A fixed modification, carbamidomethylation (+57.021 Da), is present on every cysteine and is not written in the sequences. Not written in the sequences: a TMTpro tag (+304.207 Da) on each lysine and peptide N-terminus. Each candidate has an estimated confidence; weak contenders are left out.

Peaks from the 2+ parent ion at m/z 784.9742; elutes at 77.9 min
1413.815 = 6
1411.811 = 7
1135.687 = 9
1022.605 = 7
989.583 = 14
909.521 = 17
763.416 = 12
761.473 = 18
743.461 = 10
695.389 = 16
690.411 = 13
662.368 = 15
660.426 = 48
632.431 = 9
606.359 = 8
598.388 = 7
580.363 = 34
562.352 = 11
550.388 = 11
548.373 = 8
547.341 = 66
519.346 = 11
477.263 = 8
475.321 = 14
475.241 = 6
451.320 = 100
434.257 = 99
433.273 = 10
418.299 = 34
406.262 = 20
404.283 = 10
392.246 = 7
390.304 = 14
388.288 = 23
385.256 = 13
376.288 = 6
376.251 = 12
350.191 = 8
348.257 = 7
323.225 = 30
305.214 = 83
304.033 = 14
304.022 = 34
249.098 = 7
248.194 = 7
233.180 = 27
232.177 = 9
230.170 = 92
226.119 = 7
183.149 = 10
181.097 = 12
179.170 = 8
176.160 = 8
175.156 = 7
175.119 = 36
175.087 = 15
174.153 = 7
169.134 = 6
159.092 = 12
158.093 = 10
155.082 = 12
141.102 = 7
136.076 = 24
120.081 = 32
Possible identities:
1. ELLTLDEK (confidence 99%)
Chemical formula: C58[13C]14H123N11[15N]4O22; Monoisotopic mass: 1567.9318 Da; Error: +1.3 ppm; Matched intensity: 45%; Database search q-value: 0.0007; Neutral mass: 1567.934 Da; Order taken from the database: none
Annotation: [(305.214, "intact tag"), (406.262, "a_1"), (434.257, "b_1"), (451.320, "y_1"), (519.346, "a_2"), (547.341, "b_2"), (562.352, "y_2-H2O"), (580.363, "y_2"), (632.431, "a_3"), (660.426, "b_3"), (695.389, "y_3"), (743.461, "b_4-H2O"), (761.473, "b_4"), (909.521, "y_5"), (989.583, "b_6"), (1022.605, "y_6"), (1135.687, "y_7")]

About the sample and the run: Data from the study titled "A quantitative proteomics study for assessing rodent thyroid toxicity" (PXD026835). The sample was obtained from Rattus norvegicus. Male Wistar rats were fed the direct thyroid toxicant propylthiouracil or the indirect toxicant phenytoin at two doses for 2 or 4 weeks, or 4 weeks plus 2 weeks recovery, with vehicle-diet controls, to study thyroid toxicity by multi-omics. Liver and thyroid proteomes were measured in TMTpro 16-plex mixes, each combining treatment groups, controls and a pooled reference. The runs here are the two fractions of one liver TMT mix. Tissue lysed in RIPA buffer with inhibitors; SP3 digestion with trypsin; TMTpro 16-plex labelling; two fractions; nano-LC (UltiMate 3000, NanoMate ESI) on Q Exactive HF, top-15 data-dependent acquisition. Sample conditions: strain: Wistar (RjHan:WI), male; material: liver; fraction: 1. The digest was prepared with trypsin. The spectra come from Q Exactive HF, and fragmentation was by HCD.